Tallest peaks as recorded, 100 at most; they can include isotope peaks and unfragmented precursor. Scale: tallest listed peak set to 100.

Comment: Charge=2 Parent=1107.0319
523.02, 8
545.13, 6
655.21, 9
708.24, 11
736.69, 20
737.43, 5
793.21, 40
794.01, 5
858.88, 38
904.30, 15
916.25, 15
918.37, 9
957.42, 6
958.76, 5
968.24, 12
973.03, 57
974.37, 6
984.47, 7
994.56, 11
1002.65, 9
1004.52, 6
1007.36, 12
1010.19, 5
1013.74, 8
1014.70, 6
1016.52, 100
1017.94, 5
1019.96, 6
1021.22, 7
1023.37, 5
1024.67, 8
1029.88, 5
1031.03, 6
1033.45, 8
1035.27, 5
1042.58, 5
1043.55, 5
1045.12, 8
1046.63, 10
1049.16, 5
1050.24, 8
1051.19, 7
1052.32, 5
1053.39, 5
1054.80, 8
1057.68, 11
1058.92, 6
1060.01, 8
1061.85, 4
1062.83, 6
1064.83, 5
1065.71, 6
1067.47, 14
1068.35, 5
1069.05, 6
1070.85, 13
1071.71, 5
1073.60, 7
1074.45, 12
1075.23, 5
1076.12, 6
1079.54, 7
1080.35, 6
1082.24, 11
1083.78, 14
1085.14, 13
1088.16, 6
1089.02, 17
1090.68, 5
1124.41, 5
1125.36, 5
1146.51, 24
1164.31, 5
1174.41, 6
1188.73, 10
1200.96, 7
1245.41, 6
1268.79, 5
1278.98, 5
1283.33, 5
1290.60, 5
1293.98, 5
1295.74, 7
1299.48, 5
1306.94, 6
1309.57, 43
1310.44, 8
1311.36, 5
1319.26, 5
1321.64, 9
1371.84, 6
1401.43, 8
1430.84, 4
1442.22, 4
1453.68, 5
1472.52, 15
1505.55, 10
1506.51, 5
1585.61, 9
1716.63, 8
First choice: [TMT6plex]-AEDYPIDLYYLMDLSY [good, 90%]
Mass error: +0.2 ppm
Share of listed intensity explained: 19%
Cleavages seen: 9 of 15
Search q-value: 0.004
Residues the ladder does not order: A1-D3, P5-I6, D13-Y16
Marked peaks:
* 545.13 = b3
* 708.24 = b4
* 904.30 = y7
* 918.37 = b6
* 1033.45 = b7
* 1067.47 = y8
* 1068.35 = y8 iso1
* 1146.51 = b8
* 1309.57 = b9
* 1310.44 = b9 iso1
* 1472.52 = b10
* 1505.55 = y12
* 1506.51 = y12 iso1
* 1585.61 = b11
* 1716.63 = b12

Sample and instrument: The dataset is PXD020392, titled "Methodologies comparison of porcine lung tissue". Source organism: Sus scrofa domesticus. Digested with trypsin. The peptide ions were fragmented by CID; the mass spectrometer was Orbitrap Fusion Lumos. Low-resolution MS/MS; allow 0.5 m/z on fragment masses.